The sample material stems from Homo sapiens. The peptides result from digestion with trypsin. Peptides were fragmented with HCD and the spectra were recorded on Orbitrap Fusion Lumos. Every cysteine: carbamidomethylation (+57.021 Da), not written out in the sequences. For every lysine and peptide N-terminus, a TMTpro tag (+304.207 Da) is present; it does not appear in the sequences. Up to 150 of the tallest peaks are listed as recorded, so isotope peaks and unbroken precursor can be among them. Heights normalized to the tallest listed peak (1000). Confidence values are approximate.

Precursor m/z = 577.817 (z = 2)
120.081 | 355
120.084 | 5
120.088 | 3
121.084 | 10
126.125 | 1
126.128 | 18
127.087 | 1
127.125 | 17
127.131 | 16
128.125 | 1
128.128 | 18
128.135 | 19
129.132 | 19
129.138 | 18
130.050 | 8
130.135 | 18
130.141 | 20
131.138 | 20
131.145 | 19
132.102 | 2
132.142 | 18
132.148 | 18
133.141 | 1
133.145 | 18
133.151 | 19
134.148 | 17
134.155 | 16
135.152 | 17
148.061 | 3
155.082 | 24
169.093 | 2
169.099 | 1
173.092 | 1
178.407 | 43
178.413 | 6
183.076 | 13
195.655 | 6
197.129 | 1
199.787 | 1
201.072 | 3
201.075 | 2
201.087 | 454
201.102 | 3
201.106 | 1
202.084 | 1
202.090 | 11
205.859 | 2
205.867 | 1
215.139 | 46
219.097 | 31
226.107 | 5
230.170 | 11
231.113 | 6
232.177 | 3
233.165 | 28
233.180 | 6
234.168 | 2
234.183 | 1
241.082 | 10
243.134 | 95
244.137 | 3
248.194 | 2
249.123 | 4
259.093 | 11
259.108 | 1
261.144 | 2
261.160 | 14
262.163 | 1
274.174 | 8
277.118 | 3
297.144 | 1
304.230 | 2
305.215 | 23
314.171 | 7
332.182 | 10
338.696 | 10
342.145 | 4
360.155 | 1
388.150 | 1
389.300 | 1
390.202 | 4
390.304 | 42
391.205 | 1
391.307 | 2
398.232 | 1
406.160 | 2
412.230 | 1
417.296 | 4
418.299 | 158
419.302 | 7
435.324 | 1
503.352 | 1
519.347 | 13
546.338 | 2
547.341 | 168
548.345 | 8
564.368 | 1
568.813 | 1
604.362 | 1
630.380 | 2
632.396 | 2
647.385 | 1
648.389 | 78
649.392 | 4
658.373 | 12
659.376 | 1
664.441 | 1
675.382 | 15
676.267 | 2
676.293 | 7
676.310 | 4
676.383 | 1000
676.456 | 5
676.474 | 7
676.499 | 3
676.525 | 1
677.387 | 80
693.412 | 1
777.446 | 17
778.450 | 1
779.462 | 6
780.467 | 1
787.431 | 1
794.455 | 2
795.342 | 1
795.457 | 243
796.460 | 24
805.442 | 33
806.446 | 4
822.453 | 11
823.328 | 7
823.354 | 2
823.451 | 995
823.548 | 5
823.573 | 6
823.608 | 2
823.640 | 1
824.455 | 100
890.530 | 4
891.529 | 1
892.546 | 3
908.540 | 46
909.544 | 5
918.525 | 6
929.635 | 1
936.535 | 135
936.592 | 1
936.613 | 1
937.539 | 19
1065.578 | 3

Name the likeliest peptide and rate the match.
IEEFLEA
ID confidence: very likely, 95%

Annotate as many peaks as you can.
mz,ion
120.081,imm(F)
121.084,imm(F) 13C
126.125,reporter
126.128,reporter
127.125,reporter
127.131,reporter
128.125,reporter
128.128,reporter
128.135,reporter
129.132,reporter
129.138,reporter
130.135,reporter
130.141,reporter
131.138,reporter
131.145,reporter
132.142,reporter
132.148,reporter
133.141,reporter
133.145,reporter
133.151,reporter
134.148,reporter
134.155,reporter
135.152,reporter
201.087,y2-H2O
215.139,internal LE-CO
219.097,y2
233.165,internal FL-CO
234.168,internal FL-CO 13C
241.082,internal EE-H2O
243.134,internal LE
244.137,internal LE 13C
249.123,internal EF-CO
259.093,internal EE
259.108,internal EF-H2O
261.160,internal FL
262.163,internal FL 13C
277.118,internal EF
305.215,cleaved tag
314.171,y3-H2O
332.182,y3
388.150,internal EEF-H2O
390.202,internal EFL
390.304,a1
391.205,internal EFL 13C
391.307,a1 13C
406.160,internal EEF
418.299,b1
419.302,b1 13C
519.347,a2
547.341,b2
548.345,b2 13C
568.813,parent-H2O^2
648.389,a3
649.392,a3 13C
658.373,b3-H2O
659.376,b3-H2O 13C
676.383,b3
795.457,a4
796.460,a4 13C
805.442,b4-H2O
806.446,b4-H2O 13C
823.451,b4
908.540,a5
909.544,a5 13C
918.525,b5-H2O
936.535,b5
937.539,b5 13C
1065.578,b6

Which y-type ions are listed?
y2 and y3.

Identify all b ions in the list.
b1, b2, b3, b4, b5 and b6.

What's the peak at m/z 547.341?
The peak at m/z 547.341 is the ion b2, which here means the first 2 residues (IE), charge 1+.

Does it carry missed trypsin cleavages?
None.